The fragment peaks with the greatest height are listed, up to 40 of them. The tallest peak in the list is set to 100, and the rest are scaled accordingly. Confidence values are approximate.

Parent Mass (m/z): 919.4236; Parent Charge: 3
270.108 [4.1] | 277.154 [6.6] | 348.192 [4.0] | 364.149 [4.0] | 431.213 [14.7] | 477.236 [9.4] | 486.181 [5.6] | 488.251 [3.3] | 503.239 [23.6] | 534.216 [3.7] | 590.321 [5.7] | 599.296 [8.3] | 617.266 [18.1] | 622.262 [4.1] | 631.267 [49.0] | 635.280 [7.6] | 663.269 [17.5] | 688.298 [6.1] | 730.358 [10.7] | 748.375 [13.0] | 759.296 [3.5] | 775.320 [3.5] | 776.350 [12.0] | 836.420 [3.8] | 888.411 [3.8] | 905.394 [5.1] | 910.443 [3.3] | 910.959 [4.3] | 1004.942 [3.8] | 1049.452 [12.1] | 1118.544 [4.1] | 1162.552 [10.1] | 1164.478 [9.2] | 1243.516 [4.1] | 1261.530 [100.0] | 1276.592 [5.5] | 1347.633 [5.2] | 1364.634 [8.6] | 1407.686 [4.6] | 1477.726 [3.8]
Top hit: IYAELSAPESGYTIPDGSELC[+57.0215]PAC[+57.0215]R
Confidence: 99%
PTMs: carbamidomethylation on C21 and carbamidomethylation on C24; Monoisotopic mass: 2755.2469 Da; Backbone bonds with an ion: 13 of 24; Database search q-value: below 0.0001; Taxon: Myxococcus xanthus; Precursor neutral mass: 2755.249 Da
Ions assigned: y4 at 503.239, y5 at 663.269, y6 at 776.350, y7 at 905.394, y9 at 1049.452, y10 at 1164.478, y11 at 1261.530, y11++ at 631.267, y18++ at 1004.942, b2 at 277.154, b3 at 348.192, b4 at 477.236, b5 at 590.321, b11 at 1118.544, y11-H2O at 1243.516, y11-H2O++ at 622.262, b13-H2O at 1364.634, b14-H2O at 1477.726, PDG internal at 270.108, YAE internal at 364.149, PDGSE internal at 486.181, PESGY internal at 534.216

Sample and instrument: Species sampled: Myxococcus xanthus. The sample: material: cells; treatment: biotin 100 µM and cephalexin 35 µg/ml; time: 4 h; medium: 1% CTT liquid medium; extract: streptavidin enrichment of biotinylated proteins, on-bead tryptic digest. Enzyme: trypsin. Spectra were acquired by HCD fragmentation; the instrument was Orbitrap Exploris 480.